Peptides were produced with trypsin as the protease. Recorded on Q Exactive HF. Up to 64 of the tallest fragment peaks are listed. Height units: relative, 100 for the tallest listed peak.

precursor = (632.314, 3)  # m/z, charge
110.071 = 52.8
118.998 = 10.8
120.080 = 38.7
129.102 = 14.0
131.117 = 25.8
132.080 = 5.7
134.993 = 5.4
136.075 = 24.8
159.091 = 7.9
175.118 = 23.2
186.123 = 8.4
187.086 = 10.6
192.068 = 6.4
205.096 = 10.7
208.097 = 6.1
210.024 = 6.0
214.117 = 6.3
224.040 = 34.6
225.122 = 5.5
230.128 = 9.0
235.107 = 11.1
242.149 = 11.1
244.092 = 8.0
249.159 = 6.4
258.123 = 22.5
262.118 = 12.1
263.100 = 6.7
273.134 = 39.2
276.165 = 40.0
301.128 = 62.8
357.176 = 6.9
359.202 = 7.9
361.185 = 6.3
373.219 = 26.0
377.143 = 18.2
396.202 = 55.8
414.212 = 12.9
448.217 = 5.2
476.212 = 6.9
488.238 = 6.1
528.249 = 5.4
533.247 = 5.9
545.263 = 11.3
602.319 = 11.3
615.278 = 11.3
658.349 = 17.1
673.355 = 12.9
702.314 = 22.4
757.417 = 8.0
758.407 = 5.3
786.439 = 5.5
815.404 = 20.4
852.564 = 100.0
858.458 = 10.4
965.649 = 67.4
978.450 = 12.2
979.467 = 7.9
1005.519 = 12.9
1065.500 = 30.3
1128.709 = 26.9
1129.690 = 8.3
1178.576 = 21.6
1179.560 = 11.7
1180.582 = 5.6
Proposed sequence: LQDFNVLSYLSSHDTR - strong; or LQDFNVLSYISSHDTR - very weak
Mass alone cannot separate the I and L versions.
Elemental formula: C83H127N23O28
Explained intensity: 31%
Neutral mass: 1893.920 Da
Order taken from the database: L1-Q2, F4-V6, S8-Y9, H13-D14
Fragment ions for the first candidate:
110.071 Imm-H
120.080 Imm-F
136.075 Imm-Y
175.118 y1
225.122 b2-17
242.149 b2
276.165 y2
357.176 b3
361.185 int(FNV)
377.143 int(DFN)
476.212 int(DFNV)
528.249 y4
533.247 y9^2
615.278 y5
702.314 y6
815.404 y7
1065.500 y9
1178.576 y10
Another precursor seems to contribute: AWFTVLGDPTR/2 at m/z 631.83, with b2 258.123, y3 373.219, y5 545.263, y6 658.349, y7 757.417, y8 858.458